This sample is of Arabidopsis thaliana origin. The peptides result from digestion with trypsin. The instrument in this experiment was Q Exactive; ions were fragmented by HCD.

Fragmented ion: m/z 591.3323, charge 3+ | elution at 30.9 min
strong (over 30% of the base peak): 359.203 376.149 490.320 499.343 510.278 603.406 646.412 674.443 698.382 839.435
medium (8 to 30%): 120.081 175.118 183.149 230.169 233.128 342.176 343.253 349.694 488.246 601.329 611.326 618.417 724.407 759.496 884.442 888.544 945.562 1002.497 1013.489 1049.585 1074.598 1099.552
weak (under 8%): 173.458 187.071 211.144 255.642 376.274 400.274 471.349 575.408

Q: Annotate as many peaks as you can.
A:
m/z 120.08: F immonium
m/z 175.12: y1
m/z 183.15: internal PI-28
m/z 187.07: internal EG
m/z 211.14: internal PI
m/z 230.17: tag ion
m/z 342.18: y3-17
m/z 343.25: b1
m/z 349.69: y6^2
m/z 359.20: y3
m/z 400.27: b2
m/z 471.35: a3
m/z 488.25: y4
m/z 499.34: b3
m/z 601.33: y5
m/z 618.42: a4
m/z 646.41: b4
m/z 698.38: y6
m/z 759.50: b5
m/z 884.44: y8
m/z 888.54: b6
m/z 945.56: b7
m/z 1013.49: y9
m/z 1074.60: b8

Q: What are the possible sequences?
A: [+229.1629]-IGVFIEGEPIEPSR (99%)

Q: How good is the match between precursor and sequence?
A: The m/z calculates to 591.3312, so the error is +1.8 ppm.

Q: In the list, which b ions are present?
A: b1, b2, b3, b4, b5, b6, b7 and b8.